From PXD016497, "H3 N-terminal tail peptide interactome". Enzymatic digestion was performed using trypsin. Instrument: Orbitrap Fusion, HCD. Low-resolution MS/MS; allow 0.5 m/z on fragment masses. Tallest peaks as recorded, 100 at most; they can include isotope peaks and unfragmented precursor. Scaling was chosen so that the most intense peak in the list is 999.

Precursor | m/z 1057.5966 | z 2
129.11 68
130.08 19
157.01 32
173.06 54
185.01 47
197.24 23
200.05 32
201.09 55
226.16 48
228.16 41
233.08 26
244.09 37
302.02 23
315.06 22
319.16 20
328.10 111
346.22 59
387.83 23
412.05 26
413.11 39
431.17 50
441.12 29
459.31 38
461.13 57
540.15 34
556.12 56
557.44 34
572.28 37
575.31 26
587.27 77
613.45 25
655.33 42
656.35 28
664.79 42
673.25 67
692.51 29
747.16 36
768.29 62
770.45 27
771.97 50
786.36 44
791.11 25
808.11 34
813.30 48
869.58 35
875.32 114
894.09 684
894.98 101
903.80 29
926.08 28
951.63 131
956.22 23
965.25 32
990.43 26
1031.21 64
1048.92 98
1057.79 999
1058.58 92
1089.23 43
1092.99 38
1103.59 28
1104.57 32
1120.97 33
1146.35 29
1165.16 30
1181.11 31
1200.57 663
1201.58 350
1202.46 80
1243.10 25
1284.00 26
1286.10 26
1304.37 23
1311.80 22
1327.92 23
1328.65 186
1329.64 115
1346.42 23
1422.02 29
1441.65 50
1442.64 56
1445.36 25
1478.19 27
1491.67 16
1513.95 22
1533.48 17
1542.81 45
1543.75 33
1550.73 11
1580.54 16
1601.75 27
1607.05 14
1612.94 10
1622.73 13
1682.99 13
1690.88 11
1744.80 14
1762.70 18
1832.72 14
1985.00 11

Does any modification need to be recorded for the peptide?
Negative.

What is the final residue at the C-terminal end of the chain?
Residue: arginine (R).

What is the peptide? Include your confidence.
VIDPFTIKPLDAATILSSGR
Conf.: 0.99

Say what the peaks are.
157.01 [y1-H2O]; 185.01 [a2]; 302.02 [y3-NH3]; 319.16 [y3]; 328.10 [b3]; 572.28 [b5]; 655.33 [b6-H2O]; 664.79 [y13++]; 673.25 [b6]; 768.29 [b7-H2O]; 771.97 [y15++]; 875.32 [y9]; 894.09 [y17++]; 951.63 [y18++]; 990.43 [y10]; 1103.59 [y11]; 1200.57 [y12]; 1201.58 [y12 iso1]; 1328.65 [y13]; 1329.64 [y13 iso1]; 1441.65 [y14]; 1442.64 [y14 iso1]; 1542.81 [y15]; 1543.75 [y15 iso1]; 1690.88 [b16-H2O]

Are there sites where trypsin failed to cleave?
No, none.